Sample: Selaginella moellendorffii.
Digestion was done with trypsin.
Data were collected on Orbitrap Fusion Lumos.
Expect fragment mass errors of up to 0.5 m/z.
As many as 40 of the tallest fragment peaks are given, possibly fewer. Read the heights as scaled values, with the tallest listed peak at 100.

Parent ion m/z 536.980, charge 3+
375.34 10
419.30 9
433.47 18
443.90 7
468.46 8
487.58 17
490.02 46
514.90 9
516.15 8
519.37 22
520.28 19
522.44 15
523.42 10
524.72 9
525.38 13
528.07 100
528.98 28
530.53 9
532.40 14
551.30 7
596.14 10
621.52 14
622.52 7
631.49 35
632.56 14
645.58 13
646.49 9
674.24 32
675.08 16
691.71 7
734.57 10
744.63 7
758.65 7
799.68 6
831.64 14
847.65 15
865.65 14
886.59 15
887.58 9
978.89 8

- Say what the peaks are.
  y3 (419.30), y4 (532.40), y5 (631.49), y6 (744.63), b8 (865.65), b8++ (433.47), b9 (978.89), b9++ (490.02), b11++ (596.14), b12++ (674.24), b10-H2O++ (530.53), y5 isotope (632.56)

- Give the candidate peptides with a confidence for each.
  RPVVIGNEIVIRPM(ox)
P(correct): 0.99

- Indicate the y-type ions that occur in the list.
  y3, y4, y5 and y6.

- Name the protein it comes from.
  dihydrolipoyllysine-residue succinyltransferase (SELMODRAFT_163943, D8QQW2), residues 311 to 324; the same sequence is also encoded elsewhere (other genes: 1).

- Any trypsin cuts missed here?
  Missed cleavages: none.

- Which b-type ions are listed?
  b8, b9, b11 and b12.